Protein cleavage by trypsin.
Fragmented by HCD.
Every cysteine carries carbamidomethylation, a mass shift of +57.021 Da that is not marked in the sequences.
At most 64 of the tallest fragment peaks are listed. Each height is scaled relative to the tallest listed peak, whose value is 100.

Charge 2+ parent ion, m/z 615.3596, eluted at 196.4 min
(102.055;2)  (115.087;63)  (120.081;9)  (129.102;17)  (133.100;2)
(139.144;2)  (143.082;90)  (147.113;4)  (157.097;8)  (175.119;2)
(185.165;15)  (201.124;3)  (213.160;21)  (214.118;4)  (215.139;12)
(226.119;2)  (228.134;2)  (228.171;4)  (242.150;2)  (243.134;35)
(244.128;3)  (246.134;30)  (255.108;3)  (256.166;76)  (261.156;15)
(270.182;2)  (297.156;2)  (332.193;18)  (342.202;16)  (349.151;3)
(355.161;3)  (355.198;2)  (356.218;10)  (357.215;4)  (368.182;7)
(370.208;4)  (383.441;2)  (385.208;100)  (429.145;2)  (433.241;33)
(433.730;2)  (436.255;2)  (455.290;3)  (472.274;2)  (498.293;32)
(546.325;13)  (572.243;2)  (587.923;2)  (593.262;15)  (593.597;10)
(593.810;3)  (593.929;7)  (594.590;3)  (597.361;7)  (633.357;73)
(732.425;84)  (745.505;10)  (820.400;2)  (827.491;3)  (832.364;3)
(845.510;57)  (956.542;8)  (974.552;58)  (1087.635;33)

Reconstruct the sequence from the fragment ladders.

Precursor: m/z 615.3596; charge: 2+; neutral mass: 1228.705 Da.

Here is the y series, read from the C-terminus and starting from water plus a proton (19.018):
y1 147.113: +128.095 = K
y2 261.156: +114.043 = N
y3 332.193: +71.037 = A
y4 433.241: +101.048 = T
y5 546.325: +113.084 = L/I
y6 633.357: +87.032 = S
y7 732.425: +99.068 = V
y8 845.510: +113.085 = L/I
y9 974.552: +129.042 = E
y10 1087.635: +113.083 = L/I
What remains between the final y ion and the whole peptide (MH+)? 142.08 = possibly A + A

The b-ion series, read from the N-terminus, with a start of 1.007 (one proton):
b? 143.082: +142.075 = possibly A + A
b? 256.166: +113.084 = L/I
b? 385.208: +129.042 = E
b? 498.293: +113.085 = L/I
b? 597.361: +99.068 = V

Result: [gap 142.075]LELVSLTANK, incomplete where a mass is shown. Each L may be isoleucine.

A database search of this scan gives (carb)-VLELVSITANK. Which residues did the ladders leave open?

142.075: (carb)-V, 142.074 by calculation
Total: 1228.703 Da calculated, 1228.705 Da from the precursor.

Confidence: 99%
Fragment matches: 147.113 y1+ +K, 261.156 y2+ +N, 332.193 y3+ +A, 433.241 y4+ +T, 546.325 y5+ +I, 633.357 y6+ +S, 732.425 y7+ +V, 845.510 y8+ +L, 974.552 y9+ +E, 1087.635 y10+ +L, 143.082 b1+ +(carb)-V, 256.166 b2+ +L, 385.208 b3+ +E, 498.293 b4+ +L, 597.361 b5+ +V, 129.102 y1-H2O+, 244.128 y2-NH3+, 956.542 y9-H2O+, 115.087 a1+, 228.171 a2+, 357.215 a3+, 185.165 int LV-CO, 201.124 int SI, 213.160 int LV, 215.139 int IT, 243.134 int LE, 342.202 int ELV, 356.218 int LEL, 455.290 int LELV, 102.055 Imm-E